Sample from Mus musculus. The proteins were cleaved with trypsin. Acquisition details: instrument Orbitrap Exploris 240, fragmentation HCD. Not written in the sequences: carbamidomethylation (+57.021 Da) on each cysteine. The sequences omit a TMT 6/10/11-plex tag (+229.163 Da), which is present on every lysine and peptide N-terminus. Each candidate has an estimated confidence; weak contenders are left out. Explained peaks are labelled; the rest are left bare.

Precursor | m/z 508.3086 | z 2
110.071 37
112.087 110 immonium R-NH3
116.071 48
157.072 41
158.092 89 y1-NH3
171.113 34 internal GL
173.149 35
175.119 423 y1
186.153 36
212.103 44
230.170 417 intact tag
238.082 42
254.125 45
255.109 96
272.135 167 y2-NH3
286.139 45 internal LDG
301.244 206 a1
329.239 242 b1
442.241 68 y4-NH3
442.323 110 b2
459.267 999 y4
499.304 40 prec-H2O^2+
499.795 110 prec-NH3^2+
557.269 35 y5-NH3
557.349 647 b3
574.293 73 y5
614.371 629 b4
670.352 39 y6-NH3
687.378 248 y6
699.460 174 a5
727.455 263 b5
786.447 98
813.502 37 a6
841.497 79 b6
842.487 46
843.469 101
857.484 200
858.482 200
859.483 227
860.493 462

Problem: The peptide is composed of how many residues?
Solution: The peptide has 7 residues.

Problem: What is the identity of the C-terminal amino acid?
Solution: Arginine, written R.

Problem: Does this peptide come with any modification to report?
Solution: None to report.

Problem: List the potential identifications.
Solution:
* VLDGLNR (99%)

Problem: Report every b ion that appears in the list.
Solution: b1, b2, b3, b4, b5 and b6.

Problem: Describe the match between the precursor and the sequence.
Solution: The computed m/z is 508.3085; the error is therefore +0.2 ppm.